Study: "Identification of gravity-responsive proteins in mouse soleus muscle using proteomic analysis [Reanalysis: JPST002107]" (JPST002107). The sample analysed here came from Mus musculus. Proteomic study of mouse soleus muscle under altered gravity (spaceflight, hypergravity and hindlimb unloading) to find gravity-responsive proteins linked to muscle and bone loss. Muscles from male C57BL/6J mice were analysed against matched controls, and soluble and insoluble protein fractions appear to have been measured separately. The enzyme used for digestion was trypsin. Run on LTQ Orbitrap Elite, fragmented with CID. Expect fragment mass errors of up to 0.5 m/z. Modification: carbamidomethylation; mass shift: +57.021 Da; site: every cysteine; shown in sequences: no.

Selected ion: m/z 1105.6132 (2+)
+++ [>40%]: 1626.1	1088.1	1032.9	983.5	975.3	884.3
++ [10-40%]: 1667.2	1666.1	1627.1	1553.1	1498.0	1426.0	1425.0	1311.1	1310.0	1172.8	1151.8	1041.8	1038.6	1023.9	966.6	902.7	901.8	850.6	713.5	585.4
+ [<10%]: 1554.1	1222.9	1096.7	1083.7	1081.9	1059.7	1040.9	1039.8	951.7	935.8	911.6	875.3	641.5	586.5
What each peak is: 585.4 is y5, 713.5 is y6, 850.6 is y7, 951.7 is y8, 1038.6 is y9, 1151.8 is y10, 1222.9 is y11, 1310.0 is y12, 1425.0 is y13, 1553.1 is y14, 1666.1 is y15, 975.3 is y18^2+, 901.8 is b8, 1059.7 is b10, 1172.8 is b11, 1498.0 is b14, 1626.1 is b15, 983.5 is b18^2+, 641.5 is b6-17, 1041.8 is b10-18, 1096.7 is precursor-18^2+, 586.5 is y5 13C, 1039.8 is y9 13C, 1311.1 is y12 13C, 1426.0 is y13 13C, 1554.1 is y14 13C, 1627.1 is b15 13C, 1667.2 is y15 13C
Match: FNPSVLKDSALSTHKPIEVK [confident, 99%]
Mods: none | Elemental formula: C100H164N26O30 | Calculated monoisotopic mass: 2209.2107 Da | Matched intensity: 66% | Backbone bonds with an ion: 13 of 19 | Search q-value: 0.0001 | Neutral mass: 2209.212 Da | Order not shown by the fragments: F1-N2, P3-V5, P16-E18, V19-K20